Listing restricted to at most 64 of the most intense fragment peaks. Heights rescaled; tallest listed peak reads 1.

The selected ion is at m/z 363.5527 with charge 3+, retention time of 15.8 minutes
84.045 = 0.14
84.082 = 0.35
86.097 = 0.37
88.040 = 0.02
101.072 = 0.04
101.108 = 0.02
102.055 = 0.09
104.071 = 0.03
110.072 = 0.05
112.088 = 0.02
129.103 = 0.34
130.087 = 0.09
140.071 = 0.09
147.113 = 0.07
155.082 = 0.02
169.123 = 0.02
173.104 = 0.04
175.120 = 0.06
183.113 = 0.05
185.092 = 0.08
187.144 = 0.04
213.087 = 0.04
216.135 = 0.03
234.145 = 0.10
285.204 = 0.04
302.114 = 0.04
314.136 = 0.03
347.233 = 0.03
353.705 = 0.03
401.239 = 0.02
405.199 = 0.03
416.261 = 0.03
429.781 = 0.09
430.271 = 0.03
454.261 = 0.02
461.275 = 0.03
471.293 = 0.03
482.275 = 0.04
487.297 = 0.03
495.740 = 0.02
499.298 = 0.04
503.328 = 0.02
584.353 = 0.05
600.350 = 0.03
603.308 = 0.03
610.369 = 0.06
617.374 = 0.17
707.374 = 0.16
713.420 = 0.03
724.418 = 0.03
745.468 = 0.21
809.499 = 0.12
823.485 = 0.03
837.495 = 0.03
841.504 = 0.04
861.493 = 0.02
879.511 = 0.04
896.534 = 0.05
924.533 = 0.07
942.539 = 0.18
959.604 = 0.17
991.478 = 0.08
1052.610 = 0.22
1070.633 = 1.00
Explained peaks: 147.113 y1 +K, 234.145 y2 +S, 347.233 y3 +I, 461.275 y4 +N, 745.468 y6 +RK, 429.781 y7^2 +I, 959.604 y8 +T, 942.539 b8, 129.103 y1-H2O, 130.087 y1-NH3, 216.135 y2-H2O, 471.293 y8-H2O^2, 213.087 b2-H2O, 482.275 b4-H2O, 610.369 b5-H2O, 724.418 b6-H2O, 837.495 b7-H2O, 924.533 b8-H2O, 102.055 a1, 84.045 imm. E-H2O, 84.082 imm. K-NH3, 86.097 imm. L/I, 101.108 imm. K, 112.088 imm. R-NH3
Suggested sequence: ETIRKNISK
Assignment confidence: 98%
Mods: none; Elemental formula: C46H85N15O15; Calculated mass: 1087.6350 Da; Bond coverage: 7 of 8; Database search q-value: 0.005; Observed mass: 1087.636 Da; Order taken from the database: R4-K5

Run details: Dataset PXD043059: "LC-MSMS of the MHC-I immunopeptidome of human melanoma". Sample species: Homo sapiens. Data were acquired on peptides that had not been treated with a protease. Measurements were performed with orbitrap as the instrument.